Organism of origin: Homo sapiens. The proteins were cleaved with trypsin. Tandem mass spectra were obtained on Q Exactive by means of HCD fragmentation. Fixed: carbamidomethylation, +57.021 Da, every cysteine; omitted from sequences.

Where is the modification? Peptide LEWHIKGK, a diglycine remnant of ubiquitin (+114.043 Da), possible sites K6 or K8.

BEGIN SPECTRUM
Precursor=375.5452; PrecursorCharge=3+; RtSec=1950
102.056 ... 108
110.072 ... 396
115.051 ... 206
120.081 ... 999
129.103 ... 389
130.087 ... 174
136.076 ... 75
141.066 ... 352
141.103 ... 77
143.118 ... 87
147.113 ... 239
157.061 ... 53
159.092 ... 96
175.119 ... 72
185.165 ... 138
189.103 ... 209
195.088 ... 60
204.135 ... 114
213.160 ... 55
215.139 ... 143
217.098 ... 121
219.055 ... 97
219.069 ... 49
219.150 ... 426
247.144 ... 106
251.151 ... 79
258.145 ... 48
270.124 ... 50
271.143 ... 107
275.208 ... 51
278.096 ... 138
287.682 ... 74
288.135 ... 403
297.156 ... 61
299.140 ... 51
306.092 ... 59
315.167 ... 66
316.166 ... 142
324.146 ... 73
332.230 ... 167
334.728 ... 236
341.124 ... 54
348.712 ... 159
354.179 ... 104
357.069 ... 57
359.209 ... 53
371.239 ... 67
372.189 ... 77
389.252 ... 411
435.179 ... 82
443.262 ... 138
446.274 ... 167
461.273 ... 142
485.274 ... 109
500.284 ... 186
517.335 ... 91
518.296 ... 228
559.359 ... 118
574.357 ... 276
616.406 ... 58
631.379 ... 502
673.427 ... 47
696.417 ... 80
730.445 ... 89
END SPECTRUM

Looking at y1 at 147.113 and y2 at 204.135, the match is with K6, not with K8. With the modification at K6, the peptide reads LEWHIK(gg)GK.

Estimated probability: 0.99
Peaks accounted for: 147.113: y1 +K, 204.135: y2 +G, 446.274: y3 +K(gg), 559.359: y4 +I, 696.417: y5 +H, 348.712: y5++, 129.103: y1-H2O, 130.087: y1-NH3, 215.139: a2, 102.056: imm E, 110.072: imm H, 159.092: imm W